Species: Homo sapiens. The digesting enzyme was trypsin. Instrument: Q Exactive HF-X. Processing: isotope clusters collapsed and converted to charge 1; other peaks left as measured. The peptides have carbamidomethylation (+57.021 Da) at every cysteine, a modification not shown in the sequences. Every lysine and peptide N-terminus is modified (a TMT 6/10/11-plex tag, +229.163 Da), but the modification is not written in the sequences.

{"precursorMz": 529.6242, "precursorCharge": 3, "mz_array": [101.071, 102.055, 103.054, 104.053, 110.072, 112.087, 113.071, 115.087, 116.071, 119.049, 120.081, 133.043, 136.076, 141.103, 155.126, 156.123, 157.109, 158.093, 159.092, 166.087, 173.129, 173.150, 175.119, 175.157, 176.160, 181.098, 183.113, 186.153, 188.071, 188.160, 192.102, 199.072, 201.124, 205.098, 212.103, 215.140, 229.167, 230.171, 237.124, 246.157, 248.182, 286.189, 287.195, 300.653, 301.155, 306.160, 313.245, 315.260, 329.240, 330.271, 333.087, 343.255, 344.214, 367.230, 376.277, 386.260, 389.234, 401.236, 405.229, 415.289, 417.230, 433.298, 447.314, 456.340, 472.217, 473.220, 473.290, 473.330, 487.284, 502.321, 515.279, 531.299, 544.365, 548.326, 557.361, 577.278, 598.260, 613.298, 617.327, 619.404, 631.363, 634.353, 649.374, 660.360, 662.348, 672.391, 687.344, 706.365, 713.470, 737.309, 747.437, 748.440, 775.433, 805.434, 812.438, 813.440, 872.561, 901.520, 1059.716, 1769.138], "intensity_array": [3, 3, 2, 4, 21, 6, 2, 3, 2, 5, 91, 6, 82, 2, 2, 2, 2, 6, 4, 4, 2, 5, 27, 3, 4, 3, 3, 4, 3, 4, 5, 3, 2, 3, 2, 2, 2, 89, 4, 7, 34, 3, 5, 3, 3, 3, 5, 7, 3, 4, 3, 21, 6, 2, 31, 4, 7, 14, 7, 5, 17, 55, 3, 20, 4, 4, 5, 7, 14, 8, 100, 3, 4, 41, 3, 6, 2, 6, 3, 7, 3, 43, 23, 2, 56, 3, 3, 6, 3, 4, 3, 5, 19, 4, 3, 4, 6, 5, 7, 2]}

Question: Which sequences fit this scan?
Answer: GNNFLYTN(deam)GK
Estimated confidence: confident, 99%

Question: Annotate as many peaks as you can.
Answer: b3 515.279, imm. F 120.081, tag ion 230.171, imm. Y 136.076, b4 662.348, y2 433.298, a4 634.353, y3 548.326, y1 376.277, y4 649.374, b5 775.433, a3 487.284, b2 401.236, b1 287.195, y2-H2O 415.289, y3-NH3 531.299, a5 747.437, y5 812.438, y4-H2O 631.363

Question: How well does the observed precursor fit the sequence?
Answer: The m/z should be 529.6241 in theory, so the error is +0.1 ppm.

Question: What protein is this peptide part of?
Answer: WD repeat-containing protein 1 (WDR1, O75083), residues 29 to 38.

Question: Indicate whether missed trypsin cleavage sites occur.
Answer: No, none.